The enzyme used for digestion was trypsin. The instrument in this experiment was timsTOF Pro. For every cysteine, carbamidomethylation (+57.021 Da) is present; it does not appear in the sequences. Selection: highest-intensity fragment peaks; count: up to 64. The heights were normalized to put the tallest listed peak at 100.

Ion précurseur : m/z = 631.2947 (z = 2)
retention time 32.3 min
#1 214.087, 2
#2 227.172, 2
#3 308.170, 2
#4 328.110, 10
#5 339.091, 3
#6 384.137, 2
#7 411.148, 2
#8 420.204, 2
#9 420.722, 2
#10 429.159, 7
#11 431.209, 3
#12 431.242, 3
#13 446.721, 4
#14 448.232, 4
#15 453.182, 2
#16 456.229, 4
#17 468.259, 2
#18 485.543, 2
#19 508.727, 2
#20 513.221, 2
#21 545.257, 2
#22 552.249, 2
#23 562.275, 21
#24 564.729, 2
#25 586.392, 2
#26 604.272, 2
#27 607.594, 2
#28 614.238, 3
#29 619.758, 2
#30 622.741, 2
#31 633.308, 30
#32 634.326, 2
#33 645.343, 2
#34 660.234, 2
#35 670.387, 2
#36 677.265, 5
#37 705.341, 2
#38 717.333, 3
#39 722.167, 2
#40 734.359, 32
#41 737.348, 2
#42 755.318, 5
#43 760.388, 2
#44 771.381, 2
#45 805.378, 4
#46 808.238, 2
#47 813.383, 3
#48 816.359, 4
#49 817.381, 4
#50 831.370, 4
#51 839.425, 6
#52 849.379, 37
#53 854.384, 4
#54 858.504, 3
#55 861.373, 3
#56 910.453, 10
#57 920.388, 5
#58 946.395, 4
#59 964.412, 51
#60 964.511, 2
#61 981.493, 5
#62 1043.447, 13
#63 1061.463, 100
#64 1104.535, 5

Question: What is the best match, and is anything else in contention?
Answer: {"SLPDDTANCLR": "99%"}

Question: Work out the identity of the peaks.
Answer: internal-PDD (328.11), internal-PDDT (429.16), y3-NH3 (431.21), y3 (448.23), y4 (562.28), internal-PDDTAN (614.24), y5 (633.31), y6-NH3 (717.33), y6 (734.36), y7-H2O (831.37), y7 (849.38), y8-H2O (946.40), y8 (964.41), y9-H2O (1043.45), y9 (1061.46)

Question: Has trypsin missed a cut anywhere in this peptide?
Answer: The peptide contains none.

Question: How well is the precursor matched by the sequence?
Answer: The deviation from the calculated m/z of 631.2957 is -1.6 ppm.

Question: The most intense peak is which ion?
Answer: It is y9 at m/z 1061.463: the last 9 residues (PDDTANCLR), charge 1+.